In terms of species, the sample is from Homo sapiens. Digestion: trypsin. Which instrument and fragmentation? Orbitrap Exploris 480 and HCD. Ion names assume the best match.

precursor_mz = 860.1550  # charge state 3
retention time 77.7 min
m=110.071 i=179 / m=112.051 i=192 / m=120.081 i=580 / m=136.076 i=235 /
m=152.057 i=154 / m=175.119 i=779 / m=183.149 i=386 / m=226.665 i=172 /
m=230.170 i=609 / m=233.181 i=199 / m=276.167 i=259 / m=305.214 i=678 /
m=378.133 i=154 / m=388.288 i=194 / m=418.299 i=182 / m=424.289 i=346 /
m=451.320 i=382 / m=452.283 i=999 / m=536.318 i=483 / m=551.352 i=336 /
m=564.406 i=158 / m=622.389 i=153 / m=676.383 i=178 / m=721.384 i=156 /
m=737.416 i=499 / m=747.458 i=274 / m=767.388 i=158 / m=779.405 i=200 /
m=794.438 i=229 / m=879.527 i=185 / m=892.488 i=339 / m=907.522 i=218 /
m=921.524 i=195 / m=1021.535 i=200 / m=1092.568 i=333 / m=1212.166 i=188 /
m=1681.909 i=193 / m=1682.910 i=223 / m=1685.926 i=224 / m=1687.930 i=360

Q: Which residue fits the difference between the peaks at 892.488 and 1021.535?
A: The spacing of 129.047 matches glutamate (E), whose residue mass is 129.043.

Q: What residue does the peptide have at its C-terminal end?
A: R = arginine.

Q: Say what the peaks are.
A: y1 (175.12), y2 (276.17), y4 (536.32), y6 (779.41), y7 (892.49), y8 (1021.54), y9 (1092.57), y13(2+) (921.52), b1 (452.28), b2 (551.35), b3 (622.39), b4 (737.42), b5 (794.44), b6 (907.52), a1 (424.29), a6 (879.53), F immonium (120.08), whole tag (305.21)

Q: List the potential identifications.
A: [TMTpro]-FVADGIFK[TMTpro]AELNEFLTR - 0.99

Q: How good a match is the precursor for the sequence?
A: Since the calculated m/z is 860.1557, the error works out to -0.8 ppm.

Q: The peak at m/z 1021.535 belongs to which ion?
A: m/z 1021.535, ion y8, the last 8 residues (ELNEFLTR), charge 1+.